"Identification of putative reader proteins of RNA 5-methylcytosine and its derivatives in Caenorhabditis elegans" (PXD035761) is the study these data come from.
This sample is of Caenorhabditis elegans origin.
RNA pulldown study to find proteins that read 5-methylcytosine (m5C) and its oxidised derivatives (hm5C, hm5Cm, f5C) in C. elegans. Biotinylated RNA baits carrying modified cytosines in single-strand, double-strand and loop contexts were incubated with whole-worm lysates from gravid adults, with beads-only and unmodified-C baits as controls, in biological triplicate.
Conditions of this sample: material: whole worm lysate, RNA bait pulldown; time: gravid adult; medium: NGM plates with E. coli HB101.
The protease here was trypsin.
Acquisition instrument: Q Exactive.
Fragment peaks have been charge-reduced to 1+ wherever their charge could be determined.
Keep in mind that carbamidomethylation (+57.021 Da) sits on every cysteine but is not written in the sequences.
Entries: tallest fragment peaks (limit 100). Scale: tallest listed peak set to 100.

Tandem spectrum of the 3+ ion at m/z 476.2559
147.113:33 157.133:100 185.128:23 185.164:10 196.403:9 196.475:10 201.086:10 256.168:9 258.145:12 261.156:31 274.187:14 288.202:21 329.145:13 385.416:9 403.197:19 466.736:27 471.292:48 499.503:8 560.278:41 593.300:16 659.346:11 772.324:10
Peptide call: AIAEQIDNTPIGGK
Estimated confidence: 0.90
Precursor mass error: -0.3 ppm | Backbone bonds with an ion: 5 of 13 | Protein: Activator of basal transcription 1 (CELE_F57B10.8, O44734) | Taxon: Caenorhabditis elegans | Observed mass: 1425.746 Da
Matched peaks: 147.113 y1; 157.133 a2; 185.128 b2; 201.086 internal-AE; 256.168 b3; 261.156 y3; 329.145 internal-AEQ; 471.292 y5